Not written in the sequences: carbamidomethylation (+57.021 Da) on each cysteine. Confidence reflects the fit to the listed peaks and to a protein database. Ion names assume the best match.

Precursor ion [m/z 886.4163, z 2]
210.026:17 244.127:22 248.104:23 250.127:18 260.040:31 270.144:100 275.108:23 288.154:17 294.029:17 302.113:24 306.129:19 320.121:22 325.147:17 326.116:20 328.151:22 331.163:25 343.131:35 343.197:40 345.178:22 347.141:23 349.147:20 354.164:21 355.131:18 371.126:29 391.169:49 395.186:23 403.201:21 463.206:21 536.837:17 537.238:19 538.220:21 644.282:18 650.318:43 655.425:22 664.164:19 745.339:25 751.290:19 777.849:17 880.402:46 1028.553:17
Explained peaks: y5 = 537.24, y6 +L = 650.32, y8 +TE = 880.40, b3 +VTS = 288.15, y2-H2O = 244.13, y3-H2O = 331.16, y15-NH3++ = 777.85, b3-H2O = 270.14, internal TAMV = 403.20
Best candidate: VTSMATAMVTELGMSDK (90%)
Mods: none | Monoisotopic mass: 1770.8202 Da | Matched intensity: 30% | Backbone bonds with an ion: 4 of 16 | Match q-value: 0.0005 | Organism: Saccharomyces cerevisiae | Residues the ladder does not order: V1-S3, M4-V9, T10-E11, G13-K17

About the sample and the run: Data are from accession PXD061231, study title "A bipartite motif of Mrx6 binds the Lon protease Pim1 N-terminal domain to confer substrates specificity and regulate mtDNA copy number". The sample was prepared from Saccharomyces cerevisiae. Recorded for this sample: material: mitochondria. Proteins were digested with trypsin. The peptides were measured on impact II. Charge deconvolution was applied to those fragments whose charge was readable.